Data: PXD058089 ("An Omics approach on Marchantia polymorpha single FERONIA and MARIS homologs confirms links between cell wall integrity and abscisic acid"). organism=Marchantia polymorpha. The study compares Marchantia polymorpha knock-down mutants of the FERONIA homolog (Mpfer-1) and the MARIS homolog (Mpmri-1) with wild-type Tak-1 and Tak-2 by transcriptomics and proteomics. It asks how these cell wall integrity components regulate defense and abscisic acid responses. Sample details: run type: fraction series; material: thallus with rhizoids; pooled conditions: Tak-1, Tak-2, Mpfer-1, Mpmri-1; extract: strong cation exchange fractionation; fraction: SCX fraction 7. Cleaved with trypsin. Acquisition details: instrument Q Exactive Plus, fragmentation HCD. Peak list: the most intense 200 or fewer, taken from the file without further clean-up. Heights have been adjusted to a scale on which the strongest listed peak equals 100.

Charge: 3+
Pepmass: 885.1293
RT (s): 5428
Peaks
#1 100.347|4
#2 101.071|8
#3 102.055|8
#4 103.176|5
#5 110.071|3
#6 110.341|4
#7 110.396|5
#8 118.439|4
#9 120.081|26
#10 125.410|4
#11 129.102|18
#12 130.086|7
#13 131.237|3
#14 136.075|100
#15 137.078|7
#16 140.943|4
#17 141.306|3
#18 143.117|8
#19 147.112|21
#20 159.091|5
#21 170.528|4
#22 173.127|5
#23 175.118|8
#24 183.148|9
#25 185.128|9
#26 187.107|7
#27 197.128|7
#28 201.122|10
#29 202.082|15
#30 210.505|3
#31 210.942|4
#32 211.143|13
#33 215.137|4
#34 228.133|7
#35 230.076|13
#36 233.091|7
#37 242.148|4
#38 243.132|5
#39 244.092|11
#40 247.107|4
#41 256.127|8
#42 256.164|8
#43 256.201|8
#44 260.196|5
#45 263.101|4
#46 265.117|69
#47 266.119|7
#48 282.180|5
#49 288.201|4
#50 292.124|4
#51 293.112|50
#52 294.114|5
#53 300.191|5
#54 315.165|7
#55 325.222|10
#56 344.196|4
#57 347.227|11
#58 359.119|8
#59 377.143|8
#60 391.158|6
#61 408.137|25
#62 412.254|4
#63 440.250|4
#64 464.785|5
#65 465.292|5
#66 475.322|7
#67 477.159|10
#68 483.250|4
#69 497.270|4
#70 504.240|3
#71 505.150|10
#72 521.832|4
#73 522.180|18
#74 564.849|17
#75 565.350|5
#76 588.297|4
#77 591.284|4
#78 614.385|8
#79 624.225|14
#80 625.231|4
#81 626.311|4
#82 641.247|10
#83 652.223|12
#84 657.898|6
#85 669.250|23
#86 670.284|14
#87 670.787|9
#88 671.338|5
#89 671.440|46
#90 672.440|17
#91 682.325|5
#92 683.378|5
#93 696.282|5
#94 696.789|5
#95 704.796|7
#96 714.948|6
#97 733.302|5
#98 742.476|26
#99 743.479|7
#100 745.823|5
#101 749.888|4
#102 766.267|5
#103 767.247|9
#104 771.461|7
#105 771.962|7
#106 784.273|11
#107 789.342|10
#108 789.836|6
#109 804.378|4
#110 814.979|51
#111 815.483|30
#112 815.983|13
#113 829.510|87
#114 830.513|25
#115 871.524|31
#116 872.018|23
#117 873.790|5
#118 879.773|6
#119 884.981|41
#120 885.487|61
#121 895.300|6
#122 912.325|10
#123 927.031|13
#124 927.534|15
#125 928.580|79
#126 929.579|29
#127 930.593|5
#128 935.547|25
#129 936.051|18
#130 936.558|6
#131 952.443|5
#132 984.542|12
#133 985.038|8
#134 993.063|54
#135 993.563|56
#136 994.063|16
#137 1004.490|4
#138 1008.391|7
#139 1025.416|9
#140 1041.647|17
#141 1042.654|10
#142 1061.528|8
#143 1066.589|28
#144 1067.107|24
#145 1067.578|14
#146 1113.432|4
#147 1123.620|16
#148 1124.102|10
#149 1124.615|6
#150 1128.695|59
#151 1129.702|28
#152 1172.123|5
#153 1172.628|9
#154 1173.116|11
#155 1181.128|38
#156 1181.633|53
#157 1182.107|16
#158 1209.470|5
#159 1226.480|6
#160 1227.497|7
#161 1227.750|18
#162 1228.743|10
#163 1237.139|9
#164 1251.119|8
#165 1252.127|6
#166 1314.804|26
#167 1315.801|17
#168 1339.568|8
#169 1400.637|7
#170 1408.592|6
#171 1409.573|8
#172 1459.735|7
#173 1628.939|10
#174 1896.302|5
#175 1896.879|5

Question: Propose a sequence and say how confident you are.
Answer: YEDNFDQLSNLSVSIVSAPVKSIK
Conf.: almost certain

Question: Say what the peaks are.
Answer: imm Q at 101.071 | imm E at 102.055 | imm F at 120.081 | y(1)-H2O at 129.102 | y(1)-NH3 at 130.086 | imm Y at 136.075 | imm Y 13C at 137.078 | y(1) at 147.112 | internal LS-CO at 173.127 | internal SV at 187.107 | internal PV at 197.128 | internal LS at 201.122 | internal SN at 202.082 | internal NL at 228.133 | internal DN at 230.076 | internal QL at 242.148 | internal DQ at 244.092 | internal SAP at 256.127 | y(2) at 260.196 | internal FD at 263.101 | a(2) at 265.117 | a(2) 13C at 266.119 | internal LSV-H2O at 282.180 | b(2) at 293.112 | b(2) 13C at 294.114 | internal LSV at 300.191 | internal LSN at 315.165 | internal PVK at 325.222 | y(3) at 347.227 | internal EDN at 359.119 | internal DNF at 377.143 | internal FDQ at 391.158 | b(3) at 408.137 | internal PVKS at 412.254 | y(9)²⁺ at 464.785 | y(4) at 475.322 | internal FDQL at 504.240 | b(4)-NH3 at 505.150 | b(4) at 522.180 | y(11)²⁺ at 564.849 | y(11)²⁺ 13C at 565.350 | y(12)²⁺ at 614.385 | b(5)-NH3 at 652.223 | y(13)²⁺ at 657.898 | b(5) at 669.250 | y(6) at 671.440 | y(6) 13C at 672.440 | y(7) at 742.476 | y(7) 13C at 743.479 | b(6)-H2O at 766.267 | b(6)-NH3 at 767.247 | y(15)²⁺ at 771.461 | y(15)²⁺ 13C at 771.962 | b(6) at 784.273 | y(16)²⁺ at 814.979 | y(16)²⁺ 13C at 815.483 | y(16)²⁺ 13C2 at 815.983 | y(8) at 829.510 | y(8) 13C at 830.513 | y(17)²⁺ at 871.524 | y(17)²⁺ 13C at 872.018 | b(7)-NH3 at 895.300 | b(7) at 912.325 | y(18)-NH3²⁺ at 927.031 | y(18)-NH3²⁺ 13C at 927.534 | y(9) at 928.580 | y(9) 13C at 929.579 | y(18)²⁺ at 935.547 | y(18)²⁺ 13C at 936.051 | y(18)²⁺ 13C2 at 936.558 | y(19)-NH3²⁺ at 984.542 | y(19)-NH3²⁺ 13C at 985.038 | y(19)²⁺ at 993.063 | y(19)²⁺ 13C at 993.563 | y(19)²⁺ 13C2 at 994.063 | b(8)-NH3 at 1008.391 | b(8) at 1025.416 | y(10) at 1041.647 | y(10) 13C at 1042.654 | y(20)²⁺ at 1066.589 | y(21)²⁺ at 1123.620 | y(11) at 1128.695 | y(11) 13C at 1129.702 | y(22)-H2O²⁺ at 1172.123 | y(22)-NH3²⁺ at 1172.628 | y(22)²⁺ at 1181.128 | y(22)²⁺ 13C at 1181.633 | b(10)-NH3 at 1209.470 | b(10) at 1226.480 | y(12) at 1227.750 | y(12) 13C at 1228.743 | y(23)-NH3²⁺ at 1237.139 | y(13) at 1314.804 | y(13) 13C at 1315.801 | b(11) at 1339.568 | b(12)-H2O at 1408.592 | b(12)-NH3 at 1409.573 | y(16) at 1628.939

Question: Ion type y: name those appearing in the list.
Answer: y1, y2, y3, y4, y6, y7, y8, y9, y10, y11, y12, y13, y15, y16, y17, y18, y19, y20, y21 and y22.

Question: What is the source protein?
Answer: 23 kDa subunit of oxygen evolving system of photosystem II (AXG93_509s1060, A0A176W9F6), residues 270 to 293 (not unique: other genes encoding it, 1).

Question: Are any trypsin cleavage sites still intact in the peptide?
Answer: The sequence shows 1: after K21.

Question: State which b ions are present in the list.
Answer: b2, b3, b4, b5, b6, b7, b8, b10 and b11.